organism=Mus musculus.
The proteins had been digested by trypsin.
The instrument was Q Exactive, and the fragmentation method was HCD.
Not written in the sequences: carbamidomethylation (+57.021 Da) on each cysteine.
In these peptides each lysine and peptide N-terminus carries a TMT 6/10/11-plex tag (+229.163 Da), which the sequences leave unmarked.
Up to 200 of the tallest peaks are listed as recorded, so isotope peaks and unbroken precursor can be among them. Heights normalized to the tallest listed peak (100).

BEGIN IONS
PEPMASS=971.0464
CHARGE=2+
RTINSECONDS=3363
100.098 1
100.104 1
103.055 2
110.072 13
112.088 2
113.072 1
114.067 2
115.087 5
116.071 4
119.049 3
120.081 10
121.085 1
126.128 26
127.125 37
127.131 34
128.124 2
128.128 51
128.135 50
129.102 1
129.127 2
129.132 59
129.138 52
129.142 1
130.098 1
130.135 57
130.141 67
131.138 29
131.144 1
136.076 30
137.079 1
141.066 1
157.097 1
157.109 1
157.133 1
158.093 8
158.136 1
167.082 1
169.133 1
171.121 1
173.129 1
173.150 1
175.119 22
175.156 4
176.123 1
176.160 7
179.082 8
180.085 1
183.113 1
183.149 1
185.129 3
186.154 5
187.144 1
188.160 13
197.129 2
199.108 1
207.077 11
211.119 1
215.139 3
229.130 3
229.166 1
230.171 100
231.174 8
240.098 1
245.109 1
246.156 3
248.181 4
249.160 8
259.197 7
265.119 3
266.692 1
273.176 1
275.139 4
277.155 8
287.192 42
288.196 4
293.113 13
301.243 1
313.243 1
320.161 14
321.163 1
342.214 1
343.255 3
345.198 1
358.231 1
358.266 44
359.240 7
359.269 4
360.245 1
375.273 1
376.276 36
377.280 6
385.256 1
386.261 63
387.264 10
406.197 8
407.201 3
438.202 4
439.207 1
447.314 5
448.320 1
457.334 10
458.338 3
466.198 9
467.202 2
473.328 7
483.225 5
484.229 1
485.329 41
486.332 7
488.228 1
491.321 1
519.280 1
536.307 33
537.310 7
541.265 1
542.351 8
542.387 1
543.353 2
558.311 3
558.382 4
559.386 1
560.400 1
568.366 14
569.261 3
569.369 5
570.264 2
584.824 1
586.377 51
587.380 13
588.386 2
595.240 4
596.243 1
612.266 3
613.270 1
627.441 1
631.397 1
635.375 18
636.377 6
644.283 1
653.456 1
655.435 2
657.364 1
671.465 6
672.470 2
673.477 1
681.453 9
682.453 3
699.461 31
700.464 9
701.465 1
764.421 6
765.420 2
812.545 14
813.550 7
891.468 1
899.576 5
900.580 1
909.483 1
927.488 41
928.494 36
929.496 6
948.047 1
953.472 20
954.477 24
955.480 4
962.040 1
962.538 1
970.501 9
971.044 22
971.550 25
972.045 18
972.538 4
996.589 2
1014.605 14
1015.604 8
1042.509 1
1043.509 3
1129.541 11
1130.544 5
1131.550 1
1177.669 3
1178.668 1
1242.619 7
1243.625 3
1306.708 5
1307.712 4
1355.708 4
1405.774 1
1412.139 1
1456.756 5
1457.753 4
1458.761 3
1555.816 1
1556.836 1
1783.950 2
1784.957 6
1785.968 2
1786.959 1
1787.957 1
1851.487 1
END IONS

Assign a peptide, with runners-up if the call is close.
GVVTLLSDYEVCK (confident)

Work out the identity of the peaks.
{"376.276": "y1", "536.307": "y2", "635.375": "y3", "764.421": "y4", "927.488": "y5", "1042.509": "y6", "1129.541": "y7", "1242.619": "y8", "1355.708": "y9", "1456.756": "y10", "1555.816": "y11", "287.192": "b1", "386.261": "b2", "485.329": "b3", "586.377": "b4", "699.461": "b5", "812.545": "b6", "899.576": "b7", "1014.605": "b8", "1177.669": "b9", "1306.708": "b10", "1405.774": "b11", "519.280": "y2-NH3", "568.366": "b4-H2O", "681.453": "b5-H2O", "996.589": "b8-H2O", "259.197": "a1", "358.266": "a2", "457.334": "a3", "558.382": "a4", "671.465": "a5", "962.040": "prec-H2O++", "971.044": "prec++", "187.144": "int(TL-CO)", "197.129": "int(TL-H2O)", "215.139": "int(TL)", "265.119": "int(YE-CO)", "293.113": "int(YE)", "136.076": "immonium Y", "230.171": "cleaved tag", "126.128": "tag reporter", "127.125": "tag reporter", "127.131": "tag reporter", "128.124": "tag reporter", "128.128": "tag reporter", "128.135": "tag reporter", "129.127": "tag reporter", "129.132": "tag reporter", "129.138": "tag reporter", "129.142": "tag reporter", "130.135": "tag reporter", "130.141": "tag reporter", "131.138": "tag reporter", "131.144": "tag reporter", "137.079": "immonium Y iso1", "231.174": "cleaved tag iso1", "288.196": "b1 iso1", "359.269": "a2 iso1", "377.280": "y1 iso1", "387.264": "b2 iso1", "458.338": "a3 iso1", "486.332": "b3 iso1", "537.310": "y2 iso1", "559.386": "a4 iso1", "569.369": "b4-H2O iso1", "587.380": "b4 iso1", "588.386": "b4 iso2", "636.377": "y3 iso1", "672.470": "a5 iso1", "673.477": "a5 iso2", "682.453": "b5-H2O iso1", "700.464": "b5 iso1", "701.465": "b5 iso2", "765.420": "y4 iso1", "813.550": "b6 iso1", "900.580": "b7 iso1", "928.494": "y5 iso1", "929.496": "y5 iso2", "962.538": "prec-H2O++ iso1", "971.550": "prec++ iso1", "972.045": "prec++ iso2", "1015.604": "b8 iso1", "1130.544": "y7 iso1", "1131.550": "y7 iso2", "1178.668": "b9 iso1", "1243.625": "y8 iso1", "1307.712": "b10 iso1", "1457.753": "y10 iso1", "1458.761": "y10 iso2"}